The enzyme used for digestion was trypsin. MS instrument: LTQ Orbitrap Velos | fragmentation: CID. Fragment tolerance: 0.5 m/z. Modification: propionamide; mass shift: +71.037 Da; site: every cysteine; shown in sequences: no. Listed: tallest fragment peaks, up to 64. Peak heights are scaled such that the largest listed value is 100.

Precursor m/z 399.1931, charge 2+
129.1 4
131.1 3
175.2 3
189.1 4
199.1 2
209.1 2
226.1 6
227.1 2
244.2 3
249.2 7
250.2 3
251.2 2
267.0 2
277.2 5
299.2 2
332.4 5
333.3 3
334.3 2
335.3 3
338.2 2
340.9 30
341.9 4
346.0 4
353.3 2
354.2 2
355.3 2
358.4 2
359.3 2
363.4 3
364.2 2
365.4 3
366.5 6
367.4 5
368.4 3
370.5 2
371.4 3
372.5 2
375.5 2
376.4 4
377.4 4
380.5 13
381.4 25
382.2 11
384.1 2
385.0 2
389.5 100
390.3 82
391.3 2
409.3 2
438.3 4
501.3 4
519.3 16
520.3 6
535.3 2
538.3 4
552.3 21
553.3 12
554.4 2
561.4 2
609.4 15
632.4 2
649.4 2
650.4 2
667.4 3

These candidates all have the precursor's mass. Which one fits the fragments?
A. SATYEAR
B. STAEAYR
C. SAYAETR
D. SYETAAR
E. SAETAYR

It's B: STAEAYR. Matching the b and y ions to the spectrum gives 5 for A, 8 for B, 2 for C, 5 for D and 5 for E.

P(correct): 99%
Identified fragments: 175.2 y1 | 409.3 y3 | 538.3 y4 | 609.4 y5 | 189.1 b2 | 390.3 precursor-H2O²⁺